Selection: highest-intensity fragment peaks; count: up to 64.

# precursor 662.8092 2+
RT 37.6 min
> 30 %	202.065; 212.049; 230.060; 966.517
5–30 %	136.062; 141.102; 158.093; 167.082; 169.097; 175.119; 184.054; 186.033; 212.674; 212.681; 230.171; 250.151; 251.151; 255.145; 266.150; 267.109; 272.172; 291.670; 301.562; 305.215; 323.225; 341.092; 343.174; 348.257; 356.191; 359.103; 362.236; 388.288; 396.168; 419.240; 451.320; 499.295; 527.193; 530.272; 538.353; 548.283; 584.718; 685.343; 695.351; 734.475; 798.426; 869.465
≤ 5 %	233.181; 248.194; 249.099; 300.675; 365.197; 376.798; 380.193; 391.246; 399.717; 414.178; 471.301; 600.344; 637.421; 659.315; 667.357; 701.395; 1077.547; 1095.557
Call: (tmtpro)-VT(ph)RGAS(ph)NR
Confidence in the match: 90%
Alternative assignments: none found
Modifications: a TMTpro tag on the N-terminus, phosphorylation on T2 and phosphorylation on S6 | Formula: C41[13C]7H88N16[15N]2O21P2 | Theoretical neutral mass: 1323.6022 Da | Precursor error: +1.2 ppm | Matched intensity: 7% | Backbone bonds with an ion: 3 of 7 | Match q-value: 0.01 | Source protein: Bystin (Bysl, O54825) | Neutral mass: 1323.604 Da | Order not shown by the fragments: V1-G4, S6-N7
Fragment matches:
mz,ion
158.093,y1-NH3
175.119,y1
305.215,tag ion
399.717,b4++
798.426,b4
869.465,b5

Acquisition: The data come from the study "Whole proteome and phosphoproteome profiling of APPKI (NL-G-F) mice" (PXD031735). Taxon: Mus musculus. Sample details: material: brain. Protein cleavage by trypsin. Measured on Q Exactive HF (HCD).